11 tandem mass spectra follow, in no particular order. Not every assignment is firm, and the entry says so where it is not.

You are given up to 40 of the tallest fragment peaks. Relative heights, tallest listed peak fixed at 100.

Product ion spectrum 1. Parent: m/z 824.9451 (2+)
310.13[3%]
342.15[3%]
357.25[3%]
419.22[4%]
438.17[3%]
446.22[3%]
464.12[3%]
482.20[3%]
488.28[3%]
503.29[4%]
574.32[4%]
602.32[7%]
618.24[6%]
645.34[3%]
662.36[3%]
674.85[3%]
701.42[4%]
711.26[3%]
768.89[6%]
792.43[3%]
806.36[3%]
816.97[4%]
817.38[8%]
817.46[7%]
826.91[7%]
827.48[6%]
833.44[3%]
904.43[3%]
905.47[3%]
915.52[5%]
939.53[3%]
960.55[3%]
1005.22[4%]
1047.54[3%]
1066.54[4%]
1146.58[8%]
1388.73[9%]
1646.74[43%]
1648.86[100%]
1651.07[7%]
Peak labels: 488.28 y4, 602.32 y5 +N, 915.52 y7 +K[+86.0368]V, 1146.58 y9 +AC[+57.0215], 1388.73 y11 +LE, 503.29 b4, 574.32 b5 +A, 1047.54 b8 +C[+57.0215]K[+86.0368]V, 1648.86 precursor
First choice: FLLEAC[+57.0215]K[+86.0368]VNPFPK
Conf.: 0.40
Close rivals: something else (prob. 0.60)
Observed mass: 1647.876 Da

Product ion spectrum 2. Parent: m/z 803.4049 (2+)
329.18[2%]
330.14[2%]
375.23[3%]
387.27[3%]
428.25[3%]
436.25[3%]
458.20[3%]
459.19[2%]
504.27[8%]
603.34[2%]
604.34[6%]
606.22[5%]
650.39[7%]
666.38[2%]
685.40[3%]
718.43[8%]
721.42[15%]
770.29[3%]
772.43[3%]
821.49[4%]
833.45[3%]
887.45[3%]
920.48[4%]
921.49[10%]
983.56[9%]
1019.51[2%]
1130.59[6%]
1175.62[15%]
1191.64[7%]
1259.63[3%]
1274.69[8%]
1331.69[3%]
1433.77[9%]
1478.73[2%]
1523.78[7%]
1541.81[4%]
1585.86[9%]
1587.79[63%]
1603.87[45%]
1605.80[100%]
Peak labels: 436.25 y4, 650.39 y5 +K[+86.0368], 721.42 y6 +A, 983.56 y8 +YV, 1130.59 y9 +M[+15.9949], 1259.63 y10 +E, 330.14 b3-NH3, 458.20 b4-H2O, 459.19 b4-NH3, 606.22 b5-NH3, 1605.80 precursor
First choice: QFAEM[+15.9949]YVAK[+86.0368]FAAK
Conf.: 0.35
Close rivals: something else (prob. 0.65)
Observed mass: 1604.795 Da

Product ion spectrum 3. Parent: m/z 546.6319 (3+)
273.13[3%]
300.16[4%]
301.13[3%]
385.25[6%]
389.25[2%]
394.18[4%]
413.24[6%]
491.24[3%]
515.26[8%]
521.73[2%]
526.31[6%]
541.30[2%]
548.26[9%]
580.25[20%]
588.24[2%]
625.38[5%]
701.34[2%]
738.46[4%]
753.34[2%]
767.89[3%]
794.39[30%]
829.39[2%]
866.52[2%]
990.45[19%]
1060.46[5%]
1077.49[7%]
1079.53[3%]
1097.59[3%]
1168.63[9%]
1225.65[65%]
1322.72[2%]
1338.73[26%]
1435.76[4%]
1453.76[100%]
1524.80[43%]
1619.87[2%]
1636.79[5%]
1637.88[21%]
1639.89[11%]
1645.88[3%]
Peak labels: 389.25 y2 +K[+86.0368]R, 526.31 y3 +H, 625.38 y4 +V, 738.46 y5 +I, 866.52 y6 +Q, 1097.59 y8 +C[+57.0215]A, 1168.63 y9 +A, 1225.65 y10 +G, 1338.73 y11 +I, 1453.76 y12 +D, 1524.80 y13 +A, 300.16 b3 +LAD, 413.24 b4 +I, 541.30 b6 +GA, 701.34 b7 +C[+57.0215], 1435.76 y12-H2O, 385.25 a4, 1637.88 precursor
First choice: LADIGAC[+57.0215]AQIVHK[+86.0368]R
Conf.: 0.90
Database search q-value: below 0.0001
Observed mass: 1636.874 Da
Residues whose order the peaks leave open: K13-R14

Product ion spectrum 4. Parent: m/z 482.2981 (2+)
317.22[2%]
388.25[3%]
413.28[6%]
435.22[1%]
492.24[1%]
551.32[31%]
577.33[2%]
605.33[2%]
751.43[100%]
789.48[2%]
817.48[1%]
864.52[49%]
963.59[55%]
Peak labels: 317.22 y3 +GLK, 388.25 y4 +A, 551.32 y5 +Y, 751.43 y6 +K[+72.0211], 864.52 y7 +L, 413.28 b3 +VLK[+72.0211], 817.48 b7, 789.48 a7, 963.59 precursor, 492.24 internal K[+72.0211]YAG
First choice: VLK[+72.0211]YAGLK
Conf.: 0.75
Close rivals: something else (prob. 0.25)
Observed mass: 962.582 Da

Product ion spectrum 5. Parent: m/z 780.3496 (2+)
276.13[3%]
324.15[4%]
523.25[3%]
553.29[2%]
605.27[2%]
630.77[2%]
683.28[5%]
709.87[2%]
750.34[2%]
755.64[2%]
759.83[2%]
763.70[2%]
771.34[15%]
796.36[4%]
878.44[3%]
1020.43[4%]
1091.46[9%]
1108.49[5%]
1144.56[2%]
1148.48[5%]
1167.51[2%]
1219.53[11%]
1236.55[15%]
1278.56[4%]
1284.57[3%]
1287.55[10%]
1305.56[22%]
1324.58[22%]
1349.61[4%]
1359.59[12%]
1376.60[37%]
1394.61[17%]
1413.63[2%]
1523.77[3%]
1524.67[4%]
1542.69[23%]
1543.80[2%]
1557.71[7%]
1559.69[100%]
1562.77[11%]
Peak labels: 324.15 y3 +SAF, 523.25 y6 +AGA, 683.28 y7 +C[+57.0215], 796.36 y8 +I, 1284.57 y12, 276.13 b2 +QF, 1108.49 b9, 1236.55 b11 +GA, 1394.61 b13 +SA, 1413.63 y13-H2O, 1020.43 b8-NH3, 1091.46 b9-NH3, 1148.48 b10-NH3, 1219.53 b11-NH3, 1305.56 b12-H2O, 1376.60 b13-H2O, 771.34 precursor-H2O²⁺, 1559.69 precursor
First choice: QFSYTHIC[+57.0215]AGASAF
Conf.: 0.99
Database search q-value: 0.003
Observed mass: 1558.685 Da
Cleavage: one end was not made by the enzyme
Residues whose order the peaks leave open: Q1-F2, S3-H6, G10-A11, S12-A13

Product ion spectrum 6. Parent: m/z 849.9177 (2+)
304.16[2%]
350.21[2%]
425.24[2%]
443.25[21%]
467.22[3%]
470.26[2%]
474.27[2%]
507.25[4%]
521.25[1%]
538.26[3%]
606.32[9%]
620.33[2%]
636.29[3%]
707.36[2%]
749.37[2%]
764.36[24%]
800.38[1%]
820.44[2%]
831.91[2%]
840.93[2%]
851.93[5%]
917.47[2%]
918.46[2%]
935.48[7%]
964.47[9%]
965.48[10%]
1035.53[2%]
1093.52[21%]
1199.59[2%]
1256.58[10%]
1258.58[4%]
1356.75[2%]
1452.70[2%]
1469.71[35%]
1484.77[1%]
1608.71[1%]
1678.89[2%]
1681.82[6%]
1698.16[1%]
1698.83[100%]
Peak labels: 304.16 y2 +ER, 467.22 y3 +Y, 538.26 y4 +A, 764.36 y6 +PE, 964.47 y8 +IS, 1093.52 y9 +E, 1256.58 y10 +Y, 800.38 y12²⁺ +EK[+86.0368], 443.25 b3 +VEK[+86.0368], 606.32 b4 +Y, 935.48 b7 +EIS, 1452.70 y11-H2O, 425.24 b3-H2O, 917.47 b7-H2O, 1698.83 precursor, 507.25 internal EK[+86.0368]Y, 620.33 internal K[+86.0368]YEI, 636.29 internal EK[+86.0368]YE
First choice: VEK[+86.0368]YEISPEAYER
Conf.: 0.90
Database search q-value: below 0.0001
Observed mass: 1697.821 Da
Residues whose order the peaks leave open: E2-K3, I6-S7, P8-E9, E12-R13

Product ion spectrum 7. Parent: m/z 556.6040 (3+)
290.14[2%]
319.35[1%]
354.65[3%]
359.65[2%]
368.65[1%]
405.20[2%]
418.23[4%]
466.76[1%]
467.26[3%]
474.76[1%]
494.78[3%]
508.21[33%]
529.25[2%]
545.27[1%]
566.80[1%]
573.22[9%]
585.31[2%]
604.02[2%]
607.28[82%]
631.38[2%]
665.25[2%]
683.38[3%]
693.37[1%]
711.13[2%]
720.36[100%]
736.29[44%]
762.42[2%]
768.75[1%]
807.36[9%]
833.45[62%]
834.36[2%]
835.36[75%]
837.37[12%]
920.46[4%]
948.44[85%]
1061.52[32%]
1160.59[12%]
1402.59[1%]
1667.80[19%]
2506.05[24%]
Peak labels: 290.14 y2 +DR, 508.21 y3 +W[+31.9898], 607.28 y4 +V, 720.36 y5 +I, 833.45 y6 +I, 466.76 y7²⁺ +V, 573.22 b5, 736.29 b6 +Y, 368.65 b6²⁺, 835.36 b7 +V, 948.44 b8 +I, 1061.52 b9 +I, 1160.59 b10 +V, 359.65 b6-H2O²⁺, 807.36 a7, 1667.80 precursor
First choice: ADRDDYVIIVW[+31.9898]DR
Conf.: 0.90
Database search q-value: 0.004
Observed mass: 1666.790 Da
Residues whose order the peaks leave open: A1-D5, D12-R13

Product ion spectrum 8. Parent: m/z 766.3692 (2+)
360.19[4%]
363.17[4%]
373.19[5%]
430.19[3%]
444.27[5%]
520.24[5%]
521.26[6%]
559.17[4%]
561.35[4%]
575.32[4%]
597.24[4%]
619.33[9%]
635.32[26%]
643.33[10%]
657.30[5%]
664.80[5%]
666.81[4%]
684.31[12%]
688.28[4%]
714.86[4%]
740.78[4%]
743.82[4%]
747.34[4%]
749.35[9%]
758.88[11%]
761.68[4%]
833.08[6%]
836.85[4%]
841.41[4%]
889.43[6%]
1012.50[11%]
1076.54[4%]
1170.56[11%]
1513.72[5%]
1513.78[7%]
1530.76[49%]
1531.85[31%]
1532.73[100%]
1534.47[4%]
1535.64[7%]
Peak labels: 521.26 y5, 684.31 y6 +Y, 1012.50 y8 +NK[+86.0368], 1170.56 y10 +GT, 635.32 y11²⁺ +V, 520.24 b5
First choice: FDVGTNK[+86.0368]YDTSAK
Conf.: 0.40
Close rivals: something else (prob. 0.60)
Observed mass: 1530.724 Da

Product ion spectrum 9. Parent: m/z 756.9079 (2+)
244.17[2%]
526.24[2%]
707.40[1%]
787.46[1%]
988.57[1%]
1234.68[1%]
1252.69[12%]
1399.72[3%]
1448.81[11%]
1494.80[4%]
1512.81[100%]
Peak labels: 244.17 y2 +PK, 787.46 y6, 1252.69 y10, 1399.72 y11 +M[+15.9949], 526.24 b4, 1234.68 y10-H2O, 1512.81 precursor
First choice: IM[+15.9949]HQTVK[+86.0368]ELSPK
Conf.: 0.40
Close rivals: something else (prob. 0.60)
Observed mass: 1511.801 Da

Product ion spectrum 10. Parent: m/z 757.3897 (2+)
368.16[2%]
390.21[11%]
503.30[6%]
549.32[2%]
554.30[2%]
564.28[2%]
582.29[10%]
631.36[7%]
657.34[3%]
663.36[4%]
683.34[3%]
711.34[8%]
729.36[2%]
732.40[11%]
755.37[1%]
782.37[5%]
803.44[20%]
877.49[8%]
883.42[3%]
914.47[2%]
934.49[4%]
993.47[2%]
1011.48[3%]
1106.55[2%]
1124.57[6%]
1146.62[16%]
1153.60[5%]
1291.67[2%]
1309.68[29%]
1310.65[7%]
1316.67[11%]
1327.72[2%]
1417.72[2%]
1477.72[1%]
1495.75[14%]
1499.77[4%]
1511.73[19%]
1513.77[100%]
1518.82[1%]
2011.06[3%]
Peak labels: 390.21 y3 +WGK, 503.30 y4 +L, 631.36 y5 +Q, 732.40 y6 +T, 803.44 y7 +A, 1146.62 y9 +K[+86.0368]E, 1309.68 y10 +Y, 368.16 b3 +GFY, 582.29 b4 +K[+86.0368], 711.34 b5 +E, 782.37 b6 +A, 883.42 b7 +T, 1011.48 b8 +Q, 1124.57 b9 +L, 1310.65 b10 +W, 914.47 y8-H2O, 1291.67 y10-H2O, 564.28 b4-H2O, 993.47 b8-H2O, 1106.55 b9-H2O, 554.30 a4, 683.34 a5, 1513.77 precursor
First choice: GFYK[+86.0368]EATQLWGK
Conf.: 0.90
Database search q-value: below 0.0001
Observed mass: 1512.765 Da
Residues whose order the peaks leave open: G1-F2, G11-K12

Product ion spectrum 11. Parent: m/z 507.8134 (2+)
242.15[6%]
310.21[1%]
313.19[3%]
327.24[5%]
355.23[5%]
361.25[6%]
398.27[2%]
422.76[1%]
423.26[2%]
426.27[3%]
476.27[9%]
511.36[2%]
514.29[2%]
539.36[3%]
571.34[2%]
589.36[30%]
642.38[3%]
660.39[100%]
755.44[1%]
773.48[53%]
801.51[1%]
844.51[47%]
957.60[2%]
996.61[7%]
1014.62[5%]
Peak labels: 361.25 y2 +K[+86.0368]K, 476.27 y3 +D, 589.36 y4 +L, 660.39 y5 +A, 773.48 y6 +I, 844.51 y7 +A, 422.76 y7²⁺, 957.60 y8 +L, 242.15 b3 +GLA, 355.23 b4 +I, 426.27 b5 +A, 539.36 b6 +L, 571.34 y4-H2O, 642.38 y5-H2O, 327.24 a4, 398.27 a5, 511.36 a6, 1014.62 precursor, 514.29 internal ALDK[+86.0368]
First choice: GLAIALDK[+86.0368]K
Conf.: 0.85
Close rivals: something else (prob. 0.15)
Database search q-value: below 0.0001
Observed mass: 1013.612 Da
Residues whose order the peaks leave open: K8-K9

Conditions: The sample comes from Mus musculus. Kidney tissue ground in liquid nitrogen and lysed in 8 M urea with deacetylase inhibitors (NAM, TSA). Proteins reduced with DTT, alkylated with iodoacetamide and digested with trypsin. Lactyl-lysine peptides enriched, analysed by LC-MS/MS on a timsTOF Pro. Protease used: trypsin. For these measurements the instrument was timsTOF Pro. The peak lists were processed by MaxQuant, which moves fragments of known charge to their 1+ m/z.